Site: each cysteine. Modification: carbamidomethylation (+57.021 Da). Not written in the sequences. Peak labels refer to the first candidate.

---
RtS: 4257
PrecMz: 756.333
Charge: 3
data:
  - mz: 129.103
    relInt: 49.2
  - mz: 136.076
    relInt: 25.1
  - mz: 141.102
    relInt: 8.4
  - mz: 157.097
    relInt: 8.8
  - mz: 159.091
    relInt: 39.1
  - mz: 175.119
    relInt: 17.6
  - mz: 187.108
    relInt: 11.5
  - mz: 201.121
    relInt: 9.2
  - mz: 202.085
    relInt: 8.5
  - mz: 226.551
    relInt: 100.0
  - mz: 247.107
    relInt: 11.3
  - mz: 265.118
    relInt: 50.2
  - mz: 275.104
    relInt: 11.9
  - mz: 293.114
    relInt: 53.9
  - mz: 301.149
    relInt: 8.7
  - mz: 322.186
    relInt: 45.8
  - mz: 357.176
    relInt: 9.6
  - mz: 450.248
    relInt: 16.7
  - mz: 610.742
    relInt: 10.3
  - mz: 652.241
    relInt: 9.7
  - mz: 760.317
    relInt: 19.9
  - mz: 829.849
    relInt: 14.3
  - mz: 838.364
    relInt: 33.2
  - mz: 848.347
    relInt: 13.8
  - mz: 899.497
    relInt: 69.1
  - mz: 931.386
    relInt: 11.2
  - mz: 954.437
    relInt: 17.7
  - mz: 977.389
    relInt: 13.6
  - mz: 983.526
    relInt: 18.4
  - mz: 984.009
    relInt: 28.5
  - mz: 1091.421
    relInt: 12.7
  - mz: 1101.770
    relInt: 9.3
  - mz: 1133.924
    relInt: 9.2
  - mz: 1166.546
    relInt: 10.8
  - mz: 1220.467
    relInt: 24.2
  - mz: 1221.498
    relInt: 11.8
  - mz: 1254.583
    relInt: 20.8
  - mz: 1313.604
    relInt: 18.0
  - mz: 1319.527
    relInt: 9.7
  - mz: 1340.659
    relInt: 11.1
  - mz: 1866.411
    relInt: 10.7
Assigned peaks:
- GV-CO internal, 129.103
- imm Y, 136.076
- GV internal, 157.097
- imm W, 159.091
- y1, 175.119
- a2, 265.118
- b2-H2O, 275.104
- b2, 293.114
- y2, 322.186
- GVAE internal, 357.176
- y9++, 610.742
- y12++, 760.317
- y14-NH3++, 829.849
- y14++, 838.364
- y6, 848.347
- y15++, 931.386
- y7, 977.389
- y8, 1091.421
- y9, 1220.467
- y10, 1319.527
Call: EYLWGVAEVENENHCDFR (confidence 99%)
Modifications: only the fixed ones
Theoretical neutral mass: 2265.9749 Da
Intensity explained: 53%
Bond coverage: 11 of 17
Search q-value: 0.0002
Stretches of unproven order: E1-Y2, G5-V6, A7-E8, N13-D16

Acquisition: The sample analysed here came from Fomitopsis pinicola. Proteolytic enzyme: trypsin. The peptides were measured on Orbitrap Exploris 480.